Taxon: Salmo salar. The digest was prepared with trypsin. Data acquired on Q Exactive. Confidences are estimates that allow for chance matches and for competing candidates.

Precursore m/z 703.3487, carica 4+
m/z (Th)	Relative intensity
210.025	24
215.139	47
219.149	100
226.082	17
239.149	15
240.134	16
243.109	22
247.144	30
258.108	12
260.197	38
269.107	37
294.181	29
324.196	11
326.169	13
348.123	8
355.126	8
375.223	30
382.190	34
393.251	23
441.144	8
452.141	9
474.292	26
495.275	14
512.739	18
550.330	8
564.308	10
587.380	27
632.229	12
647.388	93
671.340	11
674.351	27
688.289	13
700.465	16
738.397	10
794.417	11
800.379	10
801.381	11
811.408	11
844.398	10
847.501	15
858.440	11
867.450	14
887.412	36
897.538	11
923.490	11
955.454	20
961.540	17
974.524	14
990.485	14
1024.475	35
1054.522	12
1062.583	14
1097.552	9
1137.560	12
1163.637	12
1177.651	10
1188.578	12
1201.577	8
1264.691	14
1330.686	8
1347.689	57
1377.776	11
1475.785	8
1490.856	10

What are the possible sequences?
#1 VFNQEDMTLEQKPIIHSEYDVFK, probability 0.99

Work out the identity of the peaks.
  219.149 a2+
  247.144 b2+
  294.181 y2+
  348.123 DMT internal
  393.251 y3+
  512.739 y8++
  671.340 y5+
  674.351 y11++
  738.397 y12++
  800.379 y6+
  801.381 y6+ isotope
  858.440 y14-NH3++
  887.412 y7+
  923.490 y15++
  1024.475 y8+
  1137.560 y9+
  1347.689 y11+
  1475.785 y12+
Probably co-isolated: ELTTNM(+15.99)IIVDLK, charge 2, m/z 703.38; its peaks: y2+ 260.197, y3+ 375.223, y4+ 474.292, y5+ 587.380, y6+ 700.465, y8+ 961.540, y9+ 1062.583, y10+ 1163.637